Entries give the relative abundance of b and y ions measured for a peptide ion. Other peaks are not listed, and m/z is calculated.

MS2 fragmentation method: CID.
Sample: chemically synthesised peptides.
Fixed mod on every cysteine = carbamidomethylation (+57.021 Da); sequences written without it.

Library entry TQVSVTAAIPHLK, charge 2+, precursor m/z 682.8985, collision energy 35
230.114:9 "b2"
260.197:2 "y2"
329.182:7 "b3"
397.256:2 "y3"
416.214:2 "b4"
494.309:100 "y4"
515.282:4 "b5"
518.811:2 "y10 2+"
553.304:1 "b11 2+"
568.345:9 "y11 2+"
607.393:16 "y5"
609.846:3 "b12 2+"
616.330:5 "b6"
632.375:2 "y12 2+"
749.467:17 "y7"
758.404:8 "b8"
850.515:48 "y8"
871.488:24 "b9"
949.583:9 "y9"
1036.615:32 "y10"
1105.600:2 "b11"
1135.683:23 "y11"
1218.684:6 "b12"

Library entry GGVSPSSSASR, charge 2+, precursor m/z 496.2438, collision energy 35
214.119:4 "b3"
262.151:2 "y2"
301.151:45 "b4"
346.172:6 "y7 2+"
389.688:10 "y8 2+"
420.220:3 "y4"
439.222:5 "y9 2+"
467.733:2 "y10 2+"
485.235:1 "b6"
507.252:3 "y5"
572.267:1 "b7"
594.284:1 "y6"
691.337:100 "y7"
778.369:8 "y8"

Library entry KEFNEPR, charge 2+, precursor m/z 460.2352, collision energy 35
175.119:4 "y1"
258.145:2 "b2"
272.172:100 "y2"
401.214:3 "y3"
405.213:2 "b3"
515.257:5 "y4"
648.299:49 "b5"
662.326:33 "y5"
791.368:46 "y6"

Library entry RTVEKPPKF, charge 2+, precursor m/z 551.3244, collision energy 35
294.181:1 "y2"
356.211:3 "b6 2+"
391.234:3 "y3"
404.737:6 "b7 2+"
468.785:100 "b8 2+"
486.267:7 "b4"
488.287:16 "y4"
614.362:23 "b5"
616.382:4 "y5"
711.415:3 "b6"
808.468:1 "b7"
945.540:1 "y8"

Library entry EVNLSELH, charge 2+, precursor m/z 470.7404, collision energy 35
156.077:3 "y1"
229.118:4 "b2"
269.161:10 "y2"
343.161:2 "b3"
356.685:11 "y6 2+"
398.203:17 "y3"
456.245:5 "b4"
485.235:100 "y4"
543.277:1 "b5"
598.320:11 "y5"
712.362:17 "y6"

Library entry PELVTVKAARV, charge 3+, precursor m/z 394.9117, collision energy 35
227.103:18 "b2"
272.682:17 "y5 2+"
274.187:1 "y2"
322.216:5 "y6 2+"
340.187:9 "b3"
345.224:13 "y3"
372.740:16 "y7 2+"
384.237:4 "b7 2+"
416.262:70 "y4"
419.755:1 "b8 2+"
422.274:17 "y8 2+"
439.255:6 "b4"
455.274:1 "b9 2+"
478.816:88 "y9 2+"
540.303:12 "b5"
543.338:100 "y10 2+"
544.357:36 "y5"
639.371:4 "b6"
643.425:4 "y6"
744.473:6 "y7"

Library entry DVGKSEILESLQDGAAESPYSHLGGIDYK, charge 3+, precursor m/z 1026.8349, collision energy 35
310.176:30 "y2"
365.193:5 "b7 2+"
400.219:7 "b4"
421.735:2 "b8 2+"
425.203:15 "y3"
451.740:5 "y8 2+"
486.256:3 "b9 2+"
487.251:3 "b5"
495.256:3 "y9 2+"
538.287:3 "y4"
576.788:7 "y10 2+"
586.314:5 "b11 2+"
595.309:7 "y5"
616.294:10 "b6"
625.314:22 "y11 2+"
650.343:45 "b12 2+"
652.330:27 "y6"
668.830:47 "y12 2+"
729.378:30 "b7"
733.352:10 "y13 2+"
765.414:20 "y7"
768.870:8 "y14 2+"
771.886:17 "b15 2+"
807.404:3 "b16 2+"
832.899:70 "y16 2+"
842.462:20 "b8"
871.926:17 "b17 2+"
890.413:10 "y17 2+"
902.473:17 "y8"
915.442:17 "b18 2+"
954.442:33 "y18 2+"
963.968:37 "b19 2+"
971.504:43 "b9"
1010.984:33 "y19 2+"
1045.500:7 "b20 2+"
1054.500:52 "y20 2+"
1058.536:22 "b10"
1089.016:10 "b21 2+"
1119.021:55 "y21 2+"
1152.568:12 "y10"
1157.545:27 "b22 2+"
1171.620:15 "b11"
1175.563:90 "y22 2+"
1214.087:25 "b23 2+"
1232.106:38 "y23 2+"
1242.598:13 "b24 2+"
1249.621:57 "y11"
1296.627:52 "y24 2+"
1299.679:13 "b12"
1327.651:22 "b26 2+"
1336.653:23 "y12"
1340.143:27 "y25 2+"
1385.164:100 "b27 2+"
1404.190:7 "y26 2+"
1414.706:25 "b13"
1432.701:20 "y27 2+"
1465.696:17 "y13"
1466.696:33 "b28 2+"
1471.728:5 "b14"
1536.733:13 "y14"
1542.765:3 "b15"
1607.770:2 "y15"
1613.802:3 "b16"
1664.792:5 "y16"
1742.844:17 "b17"
1779.818:5 "y17"

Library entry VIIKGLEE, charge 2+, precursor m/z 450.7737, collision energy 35
148.060:5 "y1"
213.160:31 "b2"
227.673:4 "b4 2+"
277.103:4 "y2"
326.244:3 "b3"
344.697:2 "y6 2+"
377.247:3 "b7 2+"
401.239:2 "y7 2+"
575.304:8 "y5"
624.444:5 "b6"
688.388:100 "y6"
753.487:16 "b7"
801.472:3 "y7"